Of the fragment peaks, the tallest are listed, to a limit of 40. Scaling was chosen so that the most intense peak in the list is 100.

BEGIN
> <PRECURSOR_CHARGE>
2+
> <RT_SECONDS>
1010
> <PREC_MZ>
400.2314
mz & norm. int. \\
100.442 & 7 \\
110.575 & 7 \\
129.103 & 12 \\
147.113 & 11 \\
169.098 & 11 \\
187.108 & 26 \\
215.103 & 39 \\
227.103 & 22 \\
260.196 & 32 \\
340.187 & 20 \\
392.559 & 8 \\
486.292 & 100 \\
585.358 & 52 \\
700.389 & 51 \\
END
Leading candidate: VDVPELK
ID confidence: 0.99
Elemental formula: C36H62N8O12 | Error: -0.6 ppm | Bonds covered: 5 of 6 | Protein: Carbon monoxide dehydrogenase (cooS, A0A4P9CC47)
Peak identities: y4+ = 486.29 | y5+ = 585.36 | y6+ = 700.39 | b2+ = 215.10 | y2+ = 260.20 | a2+ = 187.11 | int. PE = 227.10 | int. PEL = 340.19 | y1-H2O+ = 129.10 | y1+ = 147.11

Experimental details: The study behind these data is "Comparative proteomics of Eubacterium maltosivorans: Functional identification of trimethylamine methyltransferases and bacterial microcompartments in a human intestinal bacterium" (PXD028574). The analysed material came from Eubacterium maltosivorans. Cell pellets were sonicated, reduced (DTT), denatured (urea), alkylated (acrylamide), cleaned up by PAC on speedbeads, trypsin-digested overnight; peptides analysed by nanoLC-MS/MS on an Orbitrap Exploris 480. Conditions of this sample: material: cells; medium: basal medium with 2.5 g/L peptone and 2.5 g/L yeast extract; treatment: betaine; dose: 20 mM; time: late exponential phase. Cleaved with trypsin. The fragmentation method was HCD, and the measurements were made on Orbitrap Exploris 480.